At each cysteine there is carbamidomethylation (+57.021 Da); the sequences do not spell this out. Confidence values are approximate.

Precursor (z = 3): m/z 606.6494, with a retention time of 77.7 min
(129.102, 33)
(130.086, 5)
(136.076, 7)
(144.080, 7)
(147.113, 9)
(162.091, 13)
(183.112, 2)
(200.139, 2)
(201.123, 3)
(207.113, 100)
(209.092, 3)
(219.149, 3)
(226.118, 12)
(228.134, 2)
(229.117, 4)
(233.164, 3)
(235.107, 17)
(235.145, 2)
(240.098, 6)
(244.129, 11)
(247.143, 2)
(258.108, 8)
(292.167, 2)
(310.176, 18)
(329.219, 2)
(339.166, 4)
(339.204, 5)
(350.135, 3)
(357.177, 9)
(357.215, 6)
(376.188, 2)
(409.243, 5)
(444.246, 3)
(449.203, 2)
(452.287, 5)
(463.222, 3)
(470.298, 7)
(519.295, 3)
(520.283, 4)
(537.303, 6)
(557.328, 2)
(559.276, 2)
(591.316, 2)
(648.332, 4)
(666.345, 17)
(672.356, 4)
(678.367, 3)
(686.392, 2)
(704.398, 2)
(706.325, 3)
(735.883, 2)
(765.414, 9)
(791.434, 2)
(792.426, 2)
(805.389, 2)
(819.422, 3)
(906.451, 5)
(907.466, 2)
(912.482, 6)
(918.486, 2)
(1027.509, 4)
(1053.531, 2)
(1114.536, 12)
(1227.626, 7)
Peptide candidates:
  SFIDKLSDFVEQVYK | very high, 99%
Mods: none | Precursor error: +0.9 ppm | Source protein: Hydrogenase-2 large chain (hybC, P0ACE1) | Precursor neutral mass: 1816.926 Da
Peak annotations:
(129.102, 33) = y1-H2O
(130.086, 5) = y1-NH3
(136.076, 7) = imm Y
(144.080, 7) = unassigned
(147.113, 9) = y1
(162.091, 13) = unassigned
(183.112, 2) = int(LS-H2O)
(200.139, 2) = int(QV-CO)
(201.123, 3) = int(LS)
(207.113, 100) = a2
(209.092, 3) = unassigned
(219.149, 3) = int(FV-CO)
(226.118, 12) = unassigned
(228.134, 2) = int(QV)
(229.117, 4) = int(ID)
(233.164, 3) = unassigned
(235.107, 17) = b2
(235.145, 2) = unassigned
(240.098, 6) = int(EQ-H2O)
(244.129, 11) = int(DK)
(247.143, 2) = int(FV)
(258.108, 8) = int(EQ)
(292.167, 2) = y2-H2O
(310.176, 18) = y2
(329.219, 2) = int(KLS)
(339.166, 4) = int(VEQ-H2O)
(339.204, 5) = unassigned
(350.135, 3) = int(SDF)
(357.177, 9) = int(VEQ)
(357.215, 6) = int(IDK)
(376.188, 2) = int(FID)
(409.243, 5) = y3
(444.246, 3) = int(DKLS)
(449.203, 2) = int(SDFV)
(452.287, 5) = unassigned
(463.222, 3) = b4
(470.298, 7) = int(IDKL)
(519.295, 3) = y4-H2O
(520.283, 4) = y4-NH3
(537.303, 6) = y4
(557.328, 2) = unassigned
(559.276, 2) = unassigned
(591.316, 2) = b5
(648.332, 4) = y5-H2O
(666.345, 17) = y5
(672.356, 4) = unassigned
(678.367, 3) = y11 2+
(686.392, 2) = b6-H2O
(704.398, 2) = b6
(706.325, 3) = unassigned
(735.883, 2) = y12 2+
(765.414, 9) = y6
(791.434, 2) = b7
(792.426, 2) = y13 2+
(805.389, 2) = unassigned
(819.422, 3) = unassigned
(906.451, 5) = b8
(907.466, 2) = unassigned
(912.482, 6) = y7
(918.486, 2) = unassigned
(1027.509, 4) = y8
(1053.531, 2) = b9
(1114.536, 12) = y9
(1227.626, 7) = y10

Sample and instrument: Sample: Escherichia coli. Proteins were subjected to digestion with trypsin. Data were collected with HCD fragmentation on Q Exactive.